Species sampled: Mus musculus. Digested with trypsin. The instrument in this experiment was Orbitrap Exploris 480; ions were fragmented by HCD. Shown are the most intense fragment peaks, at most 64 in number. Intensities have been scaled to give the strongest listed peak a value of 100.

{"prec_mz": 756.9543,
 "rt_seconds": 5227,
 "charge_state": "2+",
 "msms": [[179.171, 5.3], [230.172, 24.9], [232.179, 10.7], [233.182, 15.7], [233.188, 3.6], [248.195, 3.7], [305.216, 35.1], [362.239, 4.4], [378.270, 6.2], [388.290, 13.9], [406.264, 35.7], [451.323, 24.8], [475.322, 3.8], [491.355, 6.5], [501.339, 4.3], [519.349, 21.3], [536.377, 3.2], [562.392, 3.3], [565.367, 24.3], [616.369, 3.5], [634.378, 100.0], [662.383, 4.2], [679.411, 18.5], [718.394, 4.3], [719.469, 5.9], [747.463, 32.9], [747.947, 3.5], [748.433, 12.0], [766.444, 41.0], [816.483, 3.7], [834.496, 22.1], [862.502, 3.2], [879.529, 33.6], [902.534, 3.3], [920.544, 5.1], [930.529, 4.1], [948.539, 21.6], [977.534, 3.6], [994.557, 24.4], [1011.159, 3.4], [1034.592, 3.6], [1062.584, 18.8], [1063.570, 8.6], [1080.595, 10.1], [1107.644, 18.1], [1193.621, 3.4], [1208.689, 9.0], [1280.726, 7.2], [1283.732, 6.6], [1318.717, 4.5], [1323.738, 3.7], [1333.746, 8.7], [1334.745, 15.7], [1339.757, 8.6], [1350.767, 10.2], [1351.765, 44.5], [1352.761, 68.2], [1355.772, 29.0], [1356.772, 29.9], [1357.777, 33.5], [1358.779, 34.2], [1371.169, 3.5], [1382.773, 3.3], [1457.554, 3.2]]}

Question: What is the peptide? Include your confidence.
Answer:
  (+304.21)-TIDLSNNK(+304.21) [0.99]

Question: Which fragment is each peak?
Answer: 305.216 intact tag | 378.270 a(1) | 406.264 b(1) | 451.323 y(1) | 491.355 a(2) | 501.339 b(2)-18 | 519.349 b(2) | 565.367 y(2) | 616.369 b(3)-18 | 634.378 b(3) | 662.383 y(3)-17 | 679.411 y(3) | 719.469 a(4) | 747.463 b(4) | 747.947 precursor-18^2 | 748.433 precursor-17^2 | 766.444 y(4) | 816.483 b(5)-18 | 834.496 b(5) | 862.502 y(5)-17 | 879.529 y(5) | 920.544 a(6) | 930.529 b(6)-18 | 948.539 b(6) | 977.534 y(6)-17 | 994.557 y(6) | 1034.592 a(7) | 1062.584 b(7) | 1107.644 y(7)

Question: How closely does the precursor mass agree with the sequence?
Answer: Computed m/z 756.9475, giving +9.0 ppm error.

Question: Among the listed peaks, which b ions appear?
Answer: b1, b2, b3, b4, b5, b6 and b7.

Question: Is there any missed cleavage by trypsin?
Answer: It has none.

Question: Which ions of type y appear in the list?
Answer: y1, y2, y3, y4, y5, y6 and y7.